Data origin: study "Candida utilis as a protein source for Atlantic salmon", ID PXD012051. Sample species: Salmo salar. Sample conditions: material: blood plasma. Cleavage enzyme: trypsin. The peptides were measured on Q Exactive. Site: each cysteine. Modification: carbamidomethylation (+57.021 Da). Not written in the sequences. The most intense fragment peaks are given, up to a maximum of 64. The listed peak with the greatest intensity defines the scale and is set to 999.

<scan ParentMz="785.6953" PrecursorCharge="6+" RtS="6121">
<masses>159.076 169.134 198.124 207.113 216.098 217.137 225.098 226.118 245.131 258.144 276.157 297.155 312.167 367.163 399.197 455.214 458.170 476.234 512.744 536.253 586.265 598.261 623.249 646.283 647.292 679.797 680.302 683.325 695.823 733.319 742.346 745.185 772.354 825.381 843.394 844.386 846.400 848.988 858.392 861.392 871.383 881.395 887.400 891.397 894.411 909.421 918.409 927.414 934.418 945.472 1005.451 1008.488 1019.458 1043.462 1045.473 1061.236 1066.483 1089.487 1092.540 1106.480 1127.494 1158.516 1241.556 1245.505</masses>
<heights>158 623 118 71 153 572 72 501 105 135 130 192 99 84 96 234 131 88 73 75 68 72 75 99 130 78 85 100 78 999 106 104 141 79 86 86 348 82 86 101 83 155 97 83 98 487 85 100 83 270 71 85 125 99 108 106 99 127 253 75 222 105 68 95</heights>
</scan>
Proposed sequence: IMPQASFDQLHM[Oxidation]VSETVHDVLHACCKDEQGHFVLPCAEEK (strong, 85%); alternatively IM[Oxidation]PQASFDQLHMVSETVHDVLHACCKDEQGHFVLPCAEEK (very weak, 5%)
These differ only in where the modification sits.
Modifications: oxidation on M12
Molecular formula: C201H310N56O65S5
Monoisotopic mass: 4708.1277 Da
Precursor mass error: +0.1 ppm
Bonds covered: 10 of 39
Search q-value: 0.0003
Species: Salmo salar
Order taken from the database: I1-M2, P3-H18, D19-H22, A23-D27, E28-H31, P35-C36, A37-E38, E39-K40
Fragment annotation, assuming the first: 733.319 -> y6, 217.137 -> a2, 846.400 -> y7, 945.472 -> y8, 1092.540 -> y9, 297.155 -> int. PQA, 881.395 -> y22+++, 772.354 -> y13++, 258.144 -> y2-H2O, 458.170 -> int. PCAE, 276.157 -> y2, 1089.487 -> y18++, 245.131 -> b2, 646.283 -> int. PQASFD, 476.234 -> y4, 367.163 -> y6++